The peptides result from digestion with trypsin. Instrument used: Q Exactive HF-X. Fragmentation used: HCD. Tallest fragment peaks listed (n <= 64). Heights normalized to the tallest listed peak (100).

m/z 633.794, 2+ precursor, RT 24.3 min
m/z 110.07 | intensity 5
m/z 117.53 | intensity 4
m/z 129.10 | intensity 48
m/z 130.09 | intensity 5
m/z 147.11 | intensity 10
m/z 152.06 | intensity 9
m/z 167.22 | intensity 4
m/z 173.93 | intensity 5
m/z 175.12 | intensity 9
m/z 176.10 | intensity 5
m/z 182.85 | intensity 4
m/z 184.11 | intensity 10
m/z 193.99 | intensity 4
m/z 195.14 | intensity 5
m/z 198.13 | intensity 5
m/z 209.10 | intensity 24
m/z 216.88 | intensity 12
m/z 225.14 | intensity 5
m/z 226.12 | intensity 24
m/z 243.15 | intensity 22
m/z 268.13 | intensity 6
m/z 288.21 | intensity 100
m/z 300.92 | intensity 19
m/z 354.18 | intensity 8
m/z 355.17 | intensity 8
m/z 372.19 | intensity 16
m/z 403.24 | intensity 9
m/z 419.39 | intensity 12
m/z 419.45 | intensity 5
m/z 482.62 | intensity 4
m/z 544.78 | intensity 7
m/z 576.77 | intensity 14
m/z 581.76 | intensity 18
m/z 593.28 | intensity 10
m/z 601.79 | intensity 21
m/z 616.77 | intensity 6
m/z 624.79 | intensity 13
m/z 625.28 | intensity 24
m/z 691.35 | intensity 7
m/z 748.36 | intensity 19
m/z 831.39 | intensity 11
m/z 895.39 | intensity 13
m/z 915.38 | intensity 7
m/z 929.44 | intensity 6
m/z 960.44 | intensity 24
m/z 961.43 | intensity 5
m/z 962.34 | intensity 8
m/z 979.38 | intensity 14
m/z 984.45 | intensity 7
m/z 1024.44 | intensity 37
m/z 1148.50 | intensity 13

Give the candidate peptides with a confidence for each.
NKEM[Oxidation]TEDDLR (prob. 0.99)

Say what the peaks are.
m/z 175.12: y1
m/z 225.14: b2-H2O
m/z 226.12: b2-NH3
m/z 243.15: b2
m/z 288.21: y2
m/z 354.18: b3-H2O
m/z 355.17: b3-NH3
m/z 372.19: b3
m/z 403.24: y3
m/z 576.77: y9²⁺
m/z 601.79: prec-CH4SO²⁺
m/z 624.79: prec-H2O²⁺
m/z 625.28: prec-NH3²⁺
m/z 748.36: y6
m/z 831.39: y7-CH4SO
m/z 895.39: y7
m/z 915.38: b8-CH4SO
m/z 960.44: y8-CH4SO
m/z 962.34: b8-NH3
m/z 979.38: b8
m/z 1024.44: y8

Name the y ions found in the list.
y1, y2, y3, y6, y7, y8 and y9.

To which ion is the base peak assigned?
That peak, m/z 288.21, is y2: the last 2 residues (LR), charge 1+.

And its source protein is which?
Ribosome-recycling factor (frr, A0A2R8A0F8, Carnobacterium divergens), residues 145 to 154.

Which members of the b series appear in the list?
b2, b3 and b8.